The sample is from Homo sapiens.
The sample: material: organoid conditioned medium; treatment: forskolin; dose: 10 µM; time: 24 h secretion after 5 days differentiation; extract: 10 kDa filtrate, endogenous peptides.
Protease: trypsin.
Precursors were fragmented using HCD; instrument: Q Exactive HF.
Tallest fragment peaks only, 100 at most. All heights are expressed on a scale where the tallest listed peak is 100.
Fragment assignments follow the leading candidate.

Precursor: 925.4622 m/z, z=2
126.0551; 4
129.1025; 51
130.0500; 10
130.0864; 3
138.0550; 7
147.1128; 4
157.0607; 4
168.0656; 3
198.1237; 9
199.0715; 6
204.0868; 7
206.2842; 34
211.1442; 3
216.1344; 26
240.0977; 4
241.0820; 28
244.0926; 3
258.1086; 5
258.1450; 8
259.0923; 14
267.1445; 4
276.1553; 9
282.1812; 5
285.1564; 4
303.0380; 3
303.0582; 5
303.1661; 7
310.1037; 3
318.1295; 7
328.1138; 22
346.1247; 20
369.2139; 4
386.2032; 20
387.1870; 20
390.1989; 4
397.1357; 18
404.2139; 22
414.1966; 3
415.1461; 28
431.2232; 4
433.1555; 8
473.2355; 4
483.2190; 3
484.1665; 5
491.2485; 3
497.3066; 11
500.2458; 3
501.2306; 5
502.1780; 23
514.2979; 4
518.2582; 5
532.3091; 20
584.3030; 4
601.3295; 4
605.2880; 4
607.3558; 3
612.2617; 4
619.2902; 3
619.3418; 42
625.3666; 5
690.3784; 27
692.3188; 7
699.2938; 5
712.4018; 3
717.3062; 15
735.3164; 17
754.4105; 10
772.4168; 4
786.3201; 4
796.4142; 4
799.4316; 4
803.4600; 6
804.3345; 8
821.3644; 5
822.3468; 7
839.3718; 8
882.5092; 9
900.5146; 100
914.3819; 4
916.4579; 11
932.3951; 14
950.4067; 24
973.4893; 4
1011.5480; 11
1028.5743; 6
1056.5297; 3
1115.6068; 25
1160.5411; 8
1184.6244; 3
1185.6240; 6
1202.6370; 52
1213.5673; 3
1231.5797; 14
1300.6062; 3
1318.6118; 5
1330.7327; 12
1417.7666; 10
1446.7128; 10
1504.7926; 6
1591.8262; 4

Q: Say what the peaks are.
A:
* 147.1128 = y1
* 276.1553 = y2
* 404.2139 = y3
* 532.3091 = y4
* 619.3418 = y5
* 690.3784 = y6
* 803.4600 = y7
* 900.5146 = y8
* 1028.5743 = y9
* 1115.6068 = y10
* 1202.6370 = y11
* 1330.7327 = y12
* 1417.7666 = y13
* 1504.7926 = y14
* 1591.8262 = y15
* 796.4142 = y15^2
* 130.0500 = b1
* 259.0923 = b2
* 346.1247 = b3
* 433.1555 = b4
* 735.3164 = b7
* 822.3468 = b8
* 950.4067 = b9
* 1160.5411 = b11
* 1231.5797 = b12
* 1318.6118 = b13
* 1446.7128 = b14
* 129.1025 = y1-18
* 130.0864 = y1-17
* 258.1450 = y2-18
* 386.2032 = y3-18
* 387.1870 = y3-17
* 514.2979 = y4-18
* 601.3295 = y5-18
* 882.5092 = y8-18
* 1011.5480 = y9-17
* 1184.6244 = y11-18
* 241.0820 = b2-18
* 328.1138 = b3-18
* 415.1461 = b4-18
* 502.1780 = b5-18
* 717.3062 = b7-18
* 804.3345 = b8-18
* 932.3951 = b9-18
* 1213.5673 = b12-18
* 1300.6062 = b13-18
* 318.1295 = a3
* 916.4579 = prec-18^2
* 198.1237 = internal SK-18
* 211.1442 = internal PL
* 216.1344 = internal SK
* 240.0977 = internal QE-18
* 258.1086 = internal QE
* 282.1812 = internal PLA
* 285.1564 = internal SSK-18
* 303.1661 = internal SSK
* 369.2139 = internal PLAS
* 390.1989 = internal SSSK
* 431.2232 = internal KSSQ
* 473.2355 = internal SKQE
* 497.3066 = internal PLASK
* 625.3666 = internal PLASKQ

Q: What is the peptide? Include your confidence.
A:
  [+42.0106]-SESSSKSSQPLASKQEK 99%

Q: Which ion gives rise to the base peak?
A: Identity of m/z 900.5146: y8 - the last 8 residues (PLASKQEK), charge 1+.

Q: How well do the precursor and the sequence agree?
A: m/z (calc) = 925.4605; error = +1.8 ppm.